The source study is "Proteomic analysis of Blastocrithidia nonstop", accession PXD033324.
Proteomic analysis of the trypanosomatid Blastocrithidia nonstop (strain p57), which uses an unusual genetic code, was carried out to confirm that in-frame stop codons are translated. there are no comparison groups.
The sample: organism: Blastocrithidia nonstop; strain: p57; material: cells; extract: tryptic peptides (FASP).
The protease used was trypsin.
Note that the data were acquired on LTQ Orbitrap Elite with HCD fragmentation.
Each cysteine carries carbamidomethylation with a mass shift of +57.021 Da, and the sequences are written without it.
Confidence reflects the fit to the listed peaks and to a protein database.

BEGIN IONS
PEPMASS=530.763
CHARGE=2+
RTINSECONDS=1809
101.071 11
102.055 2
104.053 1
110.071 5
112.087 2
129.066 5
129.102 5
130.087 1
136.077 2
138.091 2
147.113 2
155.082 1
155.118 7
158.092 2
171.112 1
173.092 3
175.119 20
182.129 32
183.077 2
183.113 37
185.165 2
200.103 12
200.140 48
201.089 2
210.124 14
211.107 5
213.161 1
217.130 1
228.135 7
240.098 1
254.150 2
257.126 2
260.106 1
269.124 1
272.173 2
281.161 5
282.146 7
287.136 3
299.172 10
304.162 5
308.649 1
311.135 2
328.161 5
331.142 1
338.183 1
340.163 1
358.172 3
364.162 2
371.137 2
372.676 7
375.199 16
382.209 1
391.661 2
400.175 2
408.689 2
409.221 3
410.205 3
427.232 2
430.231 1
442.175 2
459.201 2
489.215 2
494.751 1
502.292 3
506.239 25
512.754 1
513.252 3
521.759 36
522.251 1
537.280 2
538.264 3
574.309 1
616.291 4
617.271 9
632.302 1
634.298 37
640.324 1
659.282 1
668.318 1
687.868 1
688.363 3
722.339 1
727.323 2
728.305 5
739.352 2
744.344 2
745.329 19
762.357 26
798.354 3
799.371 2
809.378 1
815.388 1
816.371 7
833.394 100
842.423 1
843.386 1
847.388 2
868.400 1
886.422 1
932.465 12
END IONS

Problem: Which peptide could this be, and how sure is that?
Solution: {"QVAQQMAER": "high, 99%"}

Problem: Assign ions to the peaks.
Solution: 101.071 a(1); 102.055 imm(E); 104.053 imm(M); 112.087 imm(R-NH3); 158.092 y(1)-NH3; 171.112 internal VA; 173.092 internal AE-CO; 175.119 y(1); 183.077 internal AE-H2O; 200.103 internal AQ; 200.140 a(2); 201.089 internal AE; 210.124 b(2)-H2O; 211.107 b(2)-NH3; 228.135 b(2); 257.126 internal QQ; 260.106 internal QM; 281.161 b(3)-H2O; 282.146 b(3)-NH3; 287.136 y(2)-NH3; 299.172 b(3); 304.162 y(2); 308.649 y(5)-H2O++; 328.161 internal AQQ; 331.142 internal QMA; 358.172 y(3)-NH3; 372.676 y(6)-H2O++; 375.199 y(3); 408.689 y(7)-NH3++; 409.221 b(4)-H2O; 410.205 b(4)-NH3; 427.232 b(4); 459.201 internal AQQM; 489.215 y(4)-NH3; 506.239 y(4); 521.759 precursor-H2O++; 522.251 precursor-NH3++; 537.280 b(5)-H2O; 538.264 b(5)-NH3; 616.291 y(5)-H2O; 617.271 y(5)-NH3; 634.298 y(5); 668.318 b(6)-H2O; 739.352 b(7)-H2O; 744.344 y(6)-H2O; 745.329 y(6)-NH3; 762.357 y(6); 815.388 y(7)-H2O; 816.371 y(7)-NH3; 833.394 y(7); 868.400 b(8)-H2O; 932.465 y(8)